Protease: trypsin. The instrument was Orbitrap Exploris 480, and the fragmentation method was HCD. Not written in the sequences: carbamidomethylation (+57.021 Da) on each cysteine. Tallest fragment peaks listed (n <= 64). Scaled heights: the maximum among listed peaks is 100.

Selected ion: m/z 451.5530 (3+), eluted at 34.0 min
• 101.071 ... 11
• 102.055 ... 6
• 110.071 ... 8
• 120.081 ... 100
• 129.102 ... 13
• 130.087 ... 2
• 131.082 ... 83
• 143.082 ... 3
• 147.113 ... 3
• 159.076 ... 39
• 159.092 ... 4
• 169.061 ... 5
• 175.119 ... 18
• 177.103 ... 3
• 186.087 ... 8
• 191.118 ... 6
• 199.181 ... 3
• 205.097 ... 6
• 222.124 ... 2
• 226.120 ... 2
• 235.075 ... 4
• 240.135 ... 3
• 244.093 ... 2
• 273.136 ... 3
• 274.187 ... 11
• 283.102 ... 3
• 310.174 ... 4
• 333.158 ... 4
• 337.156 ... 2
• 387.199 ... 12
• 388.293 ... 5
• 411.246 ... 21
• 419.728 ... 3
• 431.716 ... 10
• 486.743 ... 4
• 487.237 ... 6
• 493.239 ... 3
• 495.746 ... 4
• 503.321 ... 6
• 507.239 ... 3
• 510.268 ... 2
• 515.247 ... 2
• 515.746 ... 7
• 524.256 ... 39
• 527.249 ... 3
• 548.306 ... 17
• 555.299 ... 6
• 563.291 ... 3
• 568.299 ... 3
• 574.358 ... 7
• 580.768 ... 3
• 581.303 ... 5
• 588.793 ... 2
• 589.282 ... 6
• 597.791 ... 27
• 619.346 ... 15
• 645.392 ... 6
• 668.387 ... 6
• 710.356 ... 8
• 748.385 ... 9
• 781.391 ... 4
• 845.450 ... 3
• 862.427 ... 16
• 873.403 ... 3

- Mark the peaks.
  {"175.119": "y1 +R", "274.187": "y2 +V", "411.246": "y3 +H", "548.306": "y4 +H", "619.346": "y5 +A", "310.174": "y5^2+", "748.385": "y6 +E", "862.427": "y7 +N", "431.716": "y7^2+", "495.746": "y8^2+ +Q", "524.256": "y9^2+ +G", "597.791": "y10^2+ +F", "159.076": "b2 +SA", "486.743": "y8-18^2+", "487.237": "y8-17^2+", "515.247": "y9-18^2+", "515.746": "y9-17^2+", "589.282": "y10-17^2+", "580.768": "b11-18^2+", "131.082": "a2", "177.103": "int FG-28", "186.087": "int GQ", "205.097": "int FG", "244.093": "int NE", "333.158": "int FGQ", "101.071": "imm. Q", "102.055": "imm. E", "110.071": "imm. H", "120.081": "imm. F"}

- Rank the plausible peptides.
  SAFGQNEAHHVR, probability 0.99

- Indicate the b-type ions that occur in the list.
  b2.

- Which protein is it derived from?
  Glycerol-3-phosphate dehydrogenase (glyD, Q1M8P2, Rhizobium johnstonii), residues 235 to 246; it is shared, with other genes numbering 17.

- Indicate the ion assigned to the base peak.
  Ion: imm. F. m/z: 120.081. Corresponds to the immonium ion of phenylalanine.